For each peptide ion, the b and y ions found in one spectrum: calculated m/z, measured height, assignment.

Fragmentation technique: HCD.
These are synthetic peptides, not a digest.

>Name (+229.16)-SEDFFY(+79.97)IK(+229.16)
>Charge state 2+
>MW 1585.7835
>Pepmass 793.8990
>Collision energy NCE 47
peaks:
317.202, 23 <b1>; 376.276, 40 <y1>; 446.245, 18 <b2>; 489.360, 14 <y2>; 561.272, 100 <b3>;
708.340, 30 <b4>; 732.389, 3 <y3>; 855.409, 19 <b5>; 879.458, 1 <y4>; 1026.526, 1 <y5>;
1098.438, 3 <b6>

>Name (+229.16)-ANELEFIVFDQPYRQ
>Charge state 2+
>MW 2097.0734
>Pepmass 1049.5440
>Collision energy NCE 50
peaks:
147.076, 11 <y1>; 301.207, 74 <b1>; 303.178, 8 <y2>; 415.250, 62 <b2>; 466.241, 3 <y3>;
544.293, 100 <b3>; 563.294, 22 <y4>; 657.377, 40 <b4>; 691.352, 10 <y5>; 786.419, 72 <b5>;
933.488, 17 <b6>; 1046.572, 2 <b7>

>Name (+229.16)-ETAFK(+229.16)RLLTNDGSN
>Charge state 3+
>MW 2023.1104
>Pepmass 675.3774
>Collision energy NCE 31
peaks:
133.061, 100 <y1>; 220.093, 33 <y2>; 359.213, 22 <b1>; 518.316, 11 <b5^2>; 596.366, 22 <b6^2>;
709.450, 11 <b8^2>; 833.460, 11 <y13^2>; 874.509, 22 <b11^2>; 903.020, 22 <b12^2>; 946.536, 33 <b13^2>

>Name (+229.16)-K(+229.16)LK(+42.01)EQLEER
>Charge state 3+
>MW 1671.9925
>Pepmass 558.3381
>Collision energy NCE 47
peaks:
175.119, 100 <y1>; 294.218, 23 <b1^2>; 304.162, 38 <y2>; 350.760, 9 <b2^2>; 433.204, 8 <y3>;
435.812, 38 <b3^2>; 500.334, 45 <b4^2>; 546.288, 10 <y4>; 564.363, 40 <b5^2>; 587.428, 9 <b1>;
620.905, 6 <b6^2>; 674.347, 14 <y5>; 685.426, 1 <b7^2>; 700.512, 2 <b2>; 749.948, 3 <b8^2>;
803.389, 9 <y6>; 999.660, 4 <b4>; 1086.579, 10 <y8>

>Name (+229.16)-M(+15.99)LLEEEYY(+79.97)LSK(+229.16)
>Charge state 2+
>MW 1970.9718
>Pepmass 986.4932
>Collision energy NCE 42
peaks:
376.276, 100 <y1>; 377.206, 59 <b1>; 463.308, 98 <y2>; 490.290, 17 <b2>; 576.392, 50 <y3>;
603.374, 6 <b3>; 732.416, 4 <b4>; 819.422, 16 <y4>; 861.459, 3 <b5>; 982.485, 12 <y5>;
990.502, 5 <b6>; 1111.527, 1 <y6>; 1153.565, 2 <b7>; 1240.570, 3 <y7>; 1369.613, 3 <y8>;
1482.697, 3 <y9>; 1595.781, 2 <y10>

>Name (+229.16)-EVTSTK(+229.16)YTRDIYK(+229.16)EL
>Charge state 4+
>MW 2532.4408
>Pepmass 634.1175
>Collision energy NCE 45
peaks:
132.102, 11 <y1>; 359.213, 100 <b1>; 458.281, 49 <b2>; 508.964, 5 <b9^3>; 547.307, 26 <b10^3>;
552.837, 48 <b6^2>; 559.329, 19 <b3>; 583.343, 4 <y7^2>; 618.402, 34 <y3>; 630.036, 4 <y11^3>;
633.866, 8 <y8^2>; 634.369, 56 <b7^2>; 646.361, 15 <b4>; 659.047, 4 <y12^3>; 684.892, 8 <b8^2>;
692.730, 3 <y13^3>; 715.398, 4 <y9^2>; 725.752, 4 <y14^3>; 747.409, 7 <b5>; 781.466, 36 <y4>;
820.456, 7 <b10^2>; 894.550, 12 <y5>; 958.530, 5 <b12^2>; 1009.577, 14 <y6>

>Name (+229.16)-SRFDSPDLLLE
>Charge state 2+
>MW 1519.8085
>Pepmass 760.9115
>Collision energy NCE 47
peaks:
148.060, 7 <y1>; 261.145, 5 <y2>; 317.202, 2 <b1>; 411.719, 7 <b5^2>; 460.245, 4 <b6^2>;
473.303, 5 <b2>; 517.759, 100 <b7^2>; 574.301, 4 <b8^2>; 620.372, 2 <b3>; 735.399, 23 <b4>;
822.431, 3 <b5>; 919.484, 2 <b6>; 1034.510, 40 <b7>; 1147.594, 3 <b8>

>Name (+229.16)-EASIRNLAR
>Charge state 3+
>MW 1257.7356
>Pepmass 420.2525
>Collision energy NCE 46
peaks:
175.119, 100 <y1>; 246.156, 24 <y2>; 315.196, 3 <y5^2>; 359.213, 59 <b1>; 371.738, 2 <y6^2>;
393.737, 29 <b5^2>; 415.254, 4 <y7^2>; 430.250, 69 <b2>; 450.759, 18 <b6^2>; 473.283, 31 <y4>;
517.282, 67 <b3>; 630.366, 11 <b4>; 900.510, 2 <b6>

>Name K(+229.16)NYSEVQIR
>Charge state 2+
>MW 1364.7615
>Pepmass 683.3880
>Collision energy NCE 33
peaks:
175.119, 100 <y1>; 288.203, 9 <y2>; 361.705, 7 <b4^2>; 416.262, 8 <y3>; 426.227, 12 <b5^2>;
472.308, 26 <b2>; 475.761, 16 <b6^2>; 515.330, 60 <y4>; 539.790, 10 <b7^2>; 596.332, 5 <b8^2>;
635.371, 16 <b3>; 644.373, 8 <y5>; 722.403, 15 <b4>; 731.405, 8 <y6>; 851.446, 70 <b5>;
894.468, 9 <y7>; 950.514, 27 <b6>; 1008.511, 4 <y8>; 1078.573, 25 <b7>; 1191.657, 17 <b8>